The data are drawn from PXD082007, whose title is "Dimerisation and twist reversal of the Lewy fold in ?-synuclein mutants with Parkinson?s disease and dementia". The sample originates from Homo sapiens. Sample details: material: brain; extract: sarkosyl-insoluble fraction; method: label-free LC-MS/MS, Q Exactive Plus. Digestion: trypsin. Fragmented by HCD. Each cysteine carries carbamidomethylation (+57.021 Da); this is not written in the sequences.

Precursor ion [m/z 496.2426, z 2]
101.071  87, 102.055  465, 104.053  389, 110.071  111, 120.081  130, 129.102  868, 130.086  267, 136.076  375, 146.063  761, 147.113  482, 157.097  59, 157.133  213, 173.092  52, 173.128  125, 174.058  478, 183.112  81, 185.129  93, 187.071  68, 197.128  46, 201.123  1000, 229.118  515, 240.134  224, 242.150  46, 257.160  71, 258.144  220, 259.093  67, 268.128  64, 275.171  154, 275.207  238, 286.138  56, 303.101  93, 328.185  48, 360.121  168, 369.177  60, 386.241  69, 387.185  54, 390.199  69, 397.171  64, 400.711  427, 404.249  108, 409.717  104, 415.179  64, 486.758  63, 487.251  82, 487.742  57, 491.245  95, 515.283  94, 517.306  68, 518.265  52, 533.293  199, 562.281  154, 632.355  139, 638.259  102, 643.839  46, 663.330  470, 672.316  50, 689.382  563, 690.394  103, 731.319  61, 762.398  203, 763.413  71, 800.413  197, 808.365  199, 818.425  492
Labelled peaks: 102.055 imm. E; 104.053 imm. M; 129.102 y1-H2O; 130.086 y1-NH3; 146.063 a1; 147.113 y1; 157.097 int GV; 174.058 b1; 187.071 int EG; 201.123 int VE-CO; 229.118 int VE; 258.144 y4-H2O^2; 259.093 int EE; 268.128 int EGV-H2O; 275.207 y2; 286.138 int EGV; 303.101 b2; 360.121 b3; 369.177 int EEK-H2O; 386.241 y3-H2O; 387.185 int EEK; 400.711 y7-H2O^2; 404.249 y3; 409.717 y7^2; 415.179 int EGVE; 515.283 y4-H2O; 533.293 y4; 632.355 y5; 689.382 y6; 800.413 y7-H2O; 818.425 y7
Best hit: [Acetyl]-MEGVEEKK
Confidence: high, 99%
Modified residues: acetylation on the N-terminus
Chemical formula: C41H70N10O16S
Calculated mass: 990.4692 Da
Precursor error: +1.5 ppm
Organism: Homo sapiens